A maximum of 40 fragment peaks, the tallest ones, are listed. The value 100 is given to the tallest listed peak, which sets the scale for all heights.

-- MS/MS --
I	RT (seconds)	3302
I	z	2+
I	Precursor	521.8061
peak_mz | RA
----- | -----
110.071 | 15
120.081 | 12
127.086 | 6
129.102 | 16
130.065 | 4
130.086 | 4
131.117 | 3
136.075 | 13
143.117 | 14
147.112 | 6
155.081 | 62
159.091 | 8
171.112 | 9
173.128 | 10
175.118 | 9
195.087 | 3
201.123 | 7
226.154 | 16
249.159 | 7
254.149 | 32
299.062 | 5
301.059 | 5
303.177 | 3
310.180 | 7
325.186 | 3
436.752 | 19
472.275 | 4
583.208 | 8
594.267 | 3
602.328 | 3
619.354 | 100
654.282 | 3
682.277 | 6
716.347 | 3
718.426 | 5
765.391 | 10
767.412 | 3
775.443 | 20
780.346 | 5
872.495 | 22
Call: VAPGVPSIFR (firm)
PTMs: none; Theoretical neutral mass: 1041.5971 Da; Matched intensity: 70%; Cleavages seen: 6 of 9; Protein: Hydrocephalus-inducing protein homolog (HYDIN, Q4G0P3); Position in protein: 154-163
Labelled peaks: 619.354 y5 | 155.081 internal PG | 254.149 internal PGV | 872.495 y8 | 775.443 y7 | 436.752 y8^2 | 143.117 a2 | 120.081 Imm-F | 173.128 internal SI-28 | 175.118 y1 | 171.112 b2 | 201.123 internal SI | 310.180 y5^2 | 127.086 internal PG-28 | 718.426 y6 | 472.275 y9^2 | 325.186 b4 | 602.328 y5-17

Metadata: Sample: Homo sapiens. Experimental condition: material: ejaculated spermatozoa. The digesting enzyme was trypsin. Which fragmentation method? HCD.